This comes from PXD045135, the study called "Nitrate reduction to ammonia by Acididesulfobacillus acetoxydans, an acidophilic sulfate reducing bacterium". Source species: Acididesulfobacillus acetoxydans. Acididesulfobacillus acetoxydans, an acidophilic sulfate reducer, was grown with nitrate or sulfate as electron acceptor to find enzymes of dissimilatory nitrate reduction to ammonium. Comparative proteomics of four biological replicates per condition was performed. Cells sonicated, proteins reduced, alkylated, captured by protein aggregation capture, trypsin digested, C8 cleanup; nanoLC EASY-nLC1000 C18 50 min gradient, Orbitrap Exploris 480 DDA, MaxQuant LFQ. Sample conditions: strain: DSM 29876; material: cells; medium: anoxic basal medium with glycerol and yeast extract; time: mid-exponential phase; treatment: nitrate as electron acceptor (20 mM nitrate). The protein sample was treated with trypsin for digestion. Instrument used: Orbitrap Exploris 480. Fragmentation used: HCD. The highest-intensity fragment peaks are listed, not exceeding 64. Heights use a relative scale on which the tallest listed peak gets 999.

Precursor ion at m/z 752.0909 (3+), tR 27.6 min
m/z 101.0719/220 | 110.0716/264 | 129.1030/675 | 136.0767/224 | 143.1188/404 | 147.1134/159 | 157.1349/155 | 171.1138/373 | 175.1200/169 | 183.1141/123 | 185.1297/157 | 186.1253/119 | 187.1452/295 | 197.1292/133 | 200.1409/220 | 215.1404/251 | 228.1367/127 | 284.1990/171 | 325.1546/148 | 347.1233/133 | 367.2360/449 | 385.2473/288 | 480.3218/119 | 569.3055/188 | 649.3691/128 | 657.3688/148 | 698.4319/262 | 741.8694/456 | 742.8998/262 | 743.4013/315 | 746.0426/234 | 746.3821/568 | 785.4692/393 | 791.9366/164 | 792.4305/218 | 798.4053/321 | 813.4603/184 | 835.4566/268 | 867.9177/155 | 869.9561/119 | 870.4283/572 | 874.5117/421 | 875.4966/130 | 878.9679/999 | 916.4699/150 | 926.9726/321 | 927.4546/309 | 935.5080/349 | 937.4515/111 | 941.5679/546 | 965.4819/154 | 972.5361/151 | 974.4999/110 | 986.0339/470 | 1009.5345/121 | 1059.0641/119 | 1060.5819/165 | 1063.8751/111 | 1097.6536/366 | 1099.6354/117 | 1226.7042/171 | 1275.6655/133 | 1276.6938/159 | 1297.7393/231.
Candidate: GIITISSGDIAEGVGVSPAQVRK
Reliability: 99%
Close rivals: n/a
Modified residues: none; Chemical formula: C97H168N28O33; Calculated mass: 2253.2329 Da; Share of listed intensity explained: 46%; Source protein: Redox-sensing transcriptional repressor Rex (rex, A0A8S0WKK6); Location: 57-79; Taxon: Acididesulfobacillus acetoxydans; Order not fixed by the main ion series: G1-I2, G8-I10, G13-V14, G15-V16, P18-R22
Fragment annotation:
878.9679: y(18)^2+
129.1030: y(1)-18
941.5679: y(9)
986.0339: y(20)^2+
367.2360: b(4)-18
143.1188: a(2)
785.4692: y(7)
171.1138: b(2)
1097.6536: y(11)
935.5080: y(19)^2+
385.2473: b(4)
835.4566: y(17)^2+
698.4319: y(6)
1297.7393: y(13)
101.0719: imm Q
284.1990: b(3)
1226.7042: y(12)
791.9366: y(16)^2+
147.1134: y(1)
347.1233: SSGD internal
649.3691: y(13)^2+
480.3218: b(5)-18
869.9561: y(18)-18^2+